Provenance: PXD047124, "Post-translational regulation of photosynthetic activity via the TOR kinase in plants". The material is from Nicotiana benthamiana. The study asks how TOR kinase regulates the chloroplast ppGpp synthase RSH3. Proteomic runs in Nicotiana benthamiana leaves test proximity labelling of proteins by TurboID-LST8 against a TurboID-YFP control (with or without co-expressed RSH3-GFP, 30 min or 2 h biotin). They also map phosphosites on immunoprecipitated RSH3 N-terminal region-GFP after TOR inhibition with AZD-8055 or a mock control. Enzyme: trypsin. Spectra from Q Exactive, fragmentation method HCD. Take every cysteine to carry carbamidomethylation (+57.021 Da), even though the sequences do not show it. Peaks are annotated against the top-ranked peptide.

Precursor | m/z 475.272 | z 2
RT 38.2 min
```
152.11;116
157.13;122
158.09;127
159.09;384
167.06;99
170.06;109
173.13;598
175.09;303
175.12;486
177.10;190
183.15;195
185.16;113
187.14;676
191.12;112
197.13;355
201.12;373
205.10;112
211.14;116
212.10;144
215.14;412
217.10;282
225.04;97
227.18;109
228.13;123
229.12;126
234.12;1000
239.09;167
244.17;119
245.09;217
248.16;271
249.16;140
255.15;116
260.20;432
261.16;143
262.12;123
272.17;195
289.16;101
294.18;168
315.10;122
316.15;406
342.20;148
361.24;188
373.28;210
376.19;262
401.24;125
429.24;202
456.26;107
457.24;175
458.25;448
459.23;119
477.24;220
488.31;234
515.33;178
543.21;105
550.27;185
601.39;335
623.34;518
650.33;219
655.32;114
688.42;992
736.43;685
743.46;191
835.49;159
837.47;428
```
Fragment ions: 234.12: a2; 245.09: b2-NH3; 260.20: y2; 262.12: b2; 316.15: int. SLD; 342.20: int. LDI; 373.28: y3; 429.24: int. SLDI; 488.31: y4; 601.39: y5; 688.42: y6; 835.49: y7
Proposed peptide: NFSLDILK (confident)
Monoisotopic mass: 948.5280 Da | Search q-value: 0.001